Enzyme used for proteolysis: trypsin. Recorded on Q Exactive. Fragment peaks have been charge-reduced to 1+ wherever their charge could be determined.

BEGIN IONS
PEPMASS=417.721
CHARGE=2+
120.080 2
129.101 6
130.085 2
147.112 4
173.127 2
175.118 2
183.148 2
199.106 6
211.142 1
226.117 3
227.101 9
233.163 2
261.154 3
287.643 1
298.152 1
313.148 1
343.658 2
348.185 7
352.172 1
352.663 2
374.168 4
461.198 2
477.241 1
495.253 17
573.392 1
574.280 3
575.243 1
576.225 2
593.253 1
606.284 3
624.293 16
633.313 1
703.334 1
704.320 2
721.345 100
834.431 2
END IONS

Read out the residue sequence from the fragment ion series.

Given a precursor m/z of 417.721 and a charge of 2+, the neutral mass equals 833.427 Da.

y fragments, read from the C-terminus, starting with one water and one proton (19.018):
y1 147.112: +128.094 = K
y2 261.154: +114.042 = N
y3 348.185: +87.031 = S
y4 495.253: +147.068 = F
y5 624.293: +129.040 = E
y6 721.345: +97.052 = P
The last y ion falls 113.09 short of MH+, which corresponds to L/I

With a proton (1.007) as the starting point, the b ladder from the N-terminus reads:
b2 211.142: +210.135 = tentatively L/I + P, order unknown
b? 574.280: +363.138 = residues not identified by this step
Step from the last b ion to MH+ less water: 242.14 = tentatively E + L/I, or K + N, order unknown

Answer: the peptide is IPEFSNK, with calculated mass 833.428 Da. The masses do not tell L from I, so that choice is not read from the ladders.

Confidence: very strong
Explained peaks: {"721.345": "y6", "495.253": "y4", "624.293": "y5", "227.101": "int PE", "348.185": "y3", "129.101": "y1-H2O", "199.106": "int PE-CO", "147.112": "y1", "374.168": "int PEF", "606.284": "y5-H2O", "574.280": "b5", "261.154": "y2", "704.320": "y6-NH3", "352.663": "y6-NH3²⁺", "120.080": "Imm-F", "183.148": "a2", "834.431": "parent", "130.085": "y1-NH3", "461.198": "int PEFS", "352.172": "y6-H2O²⁺", "477.241": "y4-H2O", "703.334": "y6-H2O", "211.142": "b2", "575.243": "int PEFSN"}